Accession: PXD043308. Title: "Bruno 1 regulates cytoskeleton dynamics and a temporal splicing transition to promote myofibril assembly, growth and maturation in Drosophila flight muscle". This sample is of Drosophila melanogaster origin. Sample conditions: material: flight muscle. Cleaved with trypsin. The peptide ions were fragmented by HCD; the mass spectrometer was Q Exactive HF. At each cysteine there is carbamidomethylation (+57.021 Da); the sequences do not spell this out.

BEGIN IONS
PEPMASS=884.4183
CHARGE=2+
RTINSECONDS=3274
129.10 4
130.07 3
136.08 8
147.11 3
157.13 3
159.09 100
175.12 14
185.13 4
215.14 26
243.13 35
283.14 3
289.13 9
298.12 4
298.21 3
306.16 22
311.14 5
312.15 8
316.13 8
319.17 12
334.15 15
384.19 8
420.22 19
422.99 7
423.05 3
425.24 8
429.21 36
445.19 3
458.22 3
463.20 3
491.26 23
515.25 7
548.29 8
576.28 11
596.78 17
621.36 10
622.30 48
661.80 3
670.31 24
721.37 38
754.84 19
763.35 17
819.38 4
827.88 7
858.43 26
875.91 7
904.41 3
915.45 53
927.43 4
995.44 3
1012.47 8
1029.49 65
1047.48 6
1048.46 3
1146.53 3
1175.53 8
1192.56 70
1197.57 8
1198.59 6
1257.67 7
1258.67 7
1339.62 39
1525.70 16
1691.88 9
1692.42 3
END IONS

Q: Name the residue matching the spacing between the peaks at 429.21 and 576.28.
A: The distance between the peaks is 147.07, which fits the residue mass of phenylalanine (F), 147.07.

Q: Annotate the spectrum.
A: 175.12 is y1; 319.17 is y3; 420.22 is y4; 491.26 is y5; 622.30 is y6; 721.37 is y7; 858.43 is y8; 915.45 is y9; 458.22 is y9(2+); 1029.49 is y10; 515.25 is y10(2+); 1192.56 is y11; 596.78 is y11(2+); 1339.62 is y12; 670.31 is y12(2+); 1525.70 is y13; 763.35 is y13(2+); 827.88 is y14(2+); 243.13 is b2; 429.21 is b3; 576.28 is b4; 1146.53 is b9; 1012.47 is y10-NH3; 1175.53 is y11-NH3; 661.80 is y12-NH3(2+); 754.84 is y13-NH3(2+); 215.14 is a2; 548.29 is a4; 875.91 is parent-NH3(2+); 283.14 is int FY-CO; 298.12 is int EW-H2O; 306.16 is int WF-CO; 311.14 is int FY; 316.13 is int EW; 334.15 is int WF; 463.20 is int EWF; 136.08 is Imm-Y; 159.09 is Imm-W

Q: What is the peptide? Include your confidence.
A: IEWFYNGHVMATGSR
Confidence in the match: 99%

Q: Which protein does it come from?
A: Titin (sls, Q9I7U4), residues 3710 to 3724 (not unique: other genes encoding it, 1).